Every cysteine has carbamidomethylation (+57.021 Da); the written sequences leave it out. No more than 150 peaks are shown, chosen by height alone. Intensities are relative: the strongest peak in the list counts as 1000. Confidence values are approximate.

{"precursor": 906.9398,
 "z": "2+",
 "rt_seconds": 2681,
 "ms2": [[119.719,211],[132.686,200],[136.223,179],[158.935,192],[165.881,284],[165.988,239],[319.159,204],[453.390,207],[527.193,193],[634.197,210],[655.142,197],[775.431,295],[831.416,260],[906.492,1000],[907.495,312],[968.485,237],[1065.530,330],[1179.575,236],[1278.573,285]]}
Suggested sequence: EIDYINPHGTGSPIGDK
Chance of being right: 0.90
PTMs: none | Precursor mass error: -2.2 ppm | Explained intensity: 24% | Backbone bonds with an ion: 5 of 16 | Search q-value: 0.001 | Neutral mass: 1811.865 Da
Matched peaks: 319.159 y3 +GDK; 831.416 y9; 968.485 y10 +H; 1065.530 y11 +P; 1179.575 y12 +N

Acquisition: The sample derives from Bacillus amyloliquefaciens. Culture supernatant proteins precipitated with ammonium sulfate, FASP digestion with trypsin, C18 desalting; nanoLC-MS/MS on C18 (60 min gradient) with Q Exactive, positive mode, data-dependent top10 HCD. Recorded for this sample: strain: Ba168 (CGMCC 6462); material: culture supernatant proteins; medium: inorganic nitrogen medium (glucose, ammonium sulfate); time: 72 h; extract: ammonium sulfate precipitate, tryptic digest. Proteolytic enzyme: trypsin. Run on Q Exactive.